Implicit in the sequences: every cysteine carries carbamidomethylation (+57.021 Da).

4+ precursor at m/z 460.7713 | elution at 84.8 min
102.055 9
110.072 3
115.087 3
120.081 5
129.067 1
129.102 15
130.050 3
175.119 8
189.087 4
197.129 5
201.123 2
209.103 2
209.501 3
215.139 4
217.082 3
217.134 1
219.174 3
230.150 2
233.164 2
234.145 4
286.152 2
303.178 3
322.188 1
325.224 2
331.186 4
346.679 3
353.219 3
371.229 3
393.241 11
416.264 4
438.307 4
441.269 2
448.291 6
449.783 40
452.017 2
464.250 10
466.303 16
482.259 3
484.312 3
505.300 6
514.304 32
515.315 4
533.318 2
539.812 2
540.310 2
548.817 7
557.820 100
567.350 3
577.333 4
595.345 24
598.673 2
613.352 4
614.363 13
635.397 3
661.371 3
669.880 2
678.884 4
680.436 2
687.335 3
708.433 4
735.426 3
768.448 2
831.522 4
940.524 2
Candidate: EIKIEISELNRVIQR - confident
Calculated mass: 1839.0578 Da
Mass error: -0.9 ppm
Protein: Keratin, type II cytoskeletal 2 epidermal (KRT2, P35908)
Protein positions: 391-405
Protein's organism: Homo sapiens
Stretches of unproven order: E1-I2, N10-V12
Marked peaks:
mz,ion
102.055,a1+
175.119,y1+
189.087,internal SE-CO
201.123,internal IS
215.139,a2+
217.082,internal SE
234.145,b4-NH3++
286.152,y2-NH3+
303.178,y2+
353.219,b3-H2O+
371.229,b3+
393.241,y6++
416.264,y3+
441.269,y7-NH3++
449.783,y7++
466.303,b4-H2O+
484.312,b4+
505.300,y8-H2O++
514.304,y8++
533.318,y13+++
548.817,y9-H2O++
557.820,y9++
595.345,b5-H2O+
613.352,b5+
614.363,y10++
669.880,y11-H2O++
678.884,y11++
708.433,b6-H2O+
735.426,y12++
768.448,y6-NH3+

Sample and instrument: The sample material stems from Homo sapiens. The sample: material: cultured breast cancer cells. Digestion was done with trypsin. Tandem mass spectra were obtained by HCD.